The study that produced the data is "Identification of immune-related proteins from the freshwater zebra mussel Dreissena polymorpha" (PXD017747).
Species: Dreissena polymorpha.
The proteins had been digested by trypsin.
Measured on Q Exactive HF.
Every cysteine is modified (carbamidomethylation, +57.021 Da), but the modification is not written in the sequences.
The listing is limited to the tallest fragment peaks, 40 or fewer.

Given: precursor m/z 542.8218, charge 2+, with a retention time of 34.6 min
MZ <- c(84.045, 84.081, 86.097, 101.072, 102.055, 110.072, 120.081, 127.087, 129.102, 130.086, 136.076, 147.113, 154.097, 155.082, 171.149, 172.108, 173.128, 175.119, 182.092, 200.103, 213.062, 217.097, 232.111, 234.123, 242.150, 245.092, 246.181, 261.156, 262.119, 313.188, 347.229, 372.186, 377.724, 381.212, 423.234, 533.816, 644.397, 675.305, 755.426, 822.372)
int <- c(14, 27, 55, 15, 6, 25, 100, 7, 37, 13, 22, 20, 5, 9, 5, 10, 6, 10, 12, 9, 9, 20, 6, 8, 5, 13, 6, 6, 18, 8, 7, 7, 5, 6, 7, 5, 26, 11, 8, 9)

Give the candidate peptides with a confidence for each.
1. QAIQPTVTVK [99%]

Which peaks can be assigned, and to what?
Q-NH3 immonium 84.045, K-NH3 immonium 84.081, L/I immonium 86.097, a1 101.072, y1-H2O 129.102, y1-NH3 130.086, y1 147.113, a2 172.108, b2-H2O 182.092, b2 200.103, y2 246.181, b3 313.188, y3 347.229, y7-H2O++ 377.724, b4-H2O 423.234, precursor-H2O++ 533.816, y6 644.397, y7-NH3 755.426

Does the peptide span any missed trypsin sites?
None present.

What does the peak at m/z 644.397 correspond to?
The peak at m/z 644.397 comes from y6, that is, the last 6 residues (PTVTVK), charge 1+.

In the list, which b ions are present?
b2 and b3.